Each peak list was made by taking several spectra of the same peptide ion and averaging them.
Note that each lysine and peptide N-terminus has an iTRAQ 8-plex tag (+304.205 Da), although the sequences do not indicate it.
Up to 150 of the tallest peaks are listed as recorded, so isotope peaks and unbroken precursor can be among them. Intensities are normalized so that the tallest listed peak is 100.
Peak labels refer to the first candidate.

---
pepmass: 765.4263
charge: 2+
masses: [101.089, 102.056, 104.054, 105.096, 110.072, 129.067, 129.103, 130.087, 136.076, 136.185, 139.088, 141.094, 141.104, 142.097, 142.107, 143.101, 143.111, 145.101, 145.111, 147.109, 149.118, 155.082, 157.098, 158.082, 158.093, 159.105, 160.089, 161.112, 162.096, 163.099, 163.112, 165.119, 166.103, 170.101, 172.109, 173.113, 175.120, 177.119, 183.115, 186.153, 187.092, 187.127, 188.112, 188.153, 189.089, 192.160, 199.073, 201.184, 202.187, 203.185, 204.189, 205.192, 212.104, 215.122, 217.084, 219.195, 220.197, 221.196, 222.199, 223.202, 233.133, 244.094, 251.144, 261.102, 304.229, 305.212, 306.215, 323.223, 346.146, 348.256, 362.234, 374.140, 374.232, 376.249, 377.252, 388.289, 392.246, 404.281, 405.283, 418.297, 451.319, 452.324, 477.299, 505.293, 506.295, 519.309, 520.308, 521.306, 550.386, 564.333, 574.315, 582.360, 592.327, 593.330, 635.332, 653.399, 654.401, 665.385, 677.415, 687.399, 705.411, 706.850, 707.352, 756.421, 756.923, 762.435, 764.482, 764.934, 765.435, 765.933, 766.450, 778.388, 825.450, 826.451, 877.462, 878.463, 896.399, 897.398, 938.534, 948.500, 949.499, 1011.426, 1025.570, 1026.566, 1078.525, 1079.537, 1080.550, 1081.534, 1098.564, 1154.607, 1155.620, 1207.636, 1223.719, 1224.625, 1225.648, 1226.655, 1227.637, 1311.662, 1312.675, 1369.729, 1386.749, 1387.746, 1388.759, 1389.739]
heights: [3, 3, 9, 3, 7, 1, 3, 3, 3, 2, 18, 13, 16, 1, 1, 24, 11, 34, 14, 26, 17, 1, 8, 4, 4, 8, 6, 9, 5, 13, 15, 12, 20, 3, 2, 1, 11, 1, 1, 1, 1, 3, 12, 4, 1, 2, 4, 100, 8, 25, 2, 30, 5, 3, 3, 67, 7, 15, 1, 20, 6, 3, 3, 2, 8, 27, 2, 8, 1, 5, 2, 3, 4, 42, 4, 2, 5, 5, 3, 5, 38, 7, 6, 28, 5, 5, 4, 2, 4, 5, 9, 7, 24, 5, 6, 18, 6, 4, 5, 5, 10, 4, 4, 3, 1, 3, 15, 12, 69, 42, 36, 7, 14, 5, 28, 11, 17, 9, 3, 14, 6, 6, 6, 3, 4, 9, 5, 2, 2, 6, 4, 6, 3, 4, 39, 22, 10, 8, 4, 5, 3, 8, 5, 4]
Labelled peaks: 451.319: y1 +K | 582.360: y2 +M | 653.399: y3 +A | 825.450: y5 +GD | 938.534: y6 +I | 1025.570: y7 +S | 1154.607: y8 +E | 376.249: b1 +A | 505.293: b2 +E | 592.327: b3 +S | 705.411: b4 +I | 762.435: b5 +G | 877.462: b6 +D | 948.500: b7 +A | 1079.537: b8 +M | 574.315: b3-H2O | 687.399: b4-H2O | 348.256: a1 | 477.299: a2 | 564.333: a3 | 677.415: a4 | 756.421: parent-H2O^2 | 765.435: parent^2 | 244.094: int(GDA) | 102.056: imm E | 104.054: imm M | 305.212: cleaved tag | 306.215: cleaved tag iso1 | 377.252: b1 iso1 | 452.324: y1 iso1 | 506.295: b2 iso1 | 593.330: b3 iso1 | 654.401: y3 iso1 | 756.923: parent-H2O^2 iso1 | 765.933: parent^2 iso1 | 826.451: y5 iso1 | 878.463: b6 iso1 | 949.499: b7 iso1 | 1026.566: y7 iso1 | 1080.550: b8 iso1 | 1155.620: y8 iso1
Peptide call: AESIGDAMK
Probability correct: 99%
Modifications: only the fixed ones | Molecular formula: C51[13C]14H112N16[15N]2O21S | Theoretical neutral mass: 1528.8381 Da | Matched intensity: 35% | Bond coverage: 8 of 8 | Source protein: PTS system N-acetylglucosamine-specific EIICBA component (nagE, P09323) | Protein positions: 455-463 | Species: Escherichia coli

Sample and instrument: The biological source of the sample is Escherichia coli. Fragmentation by HCD.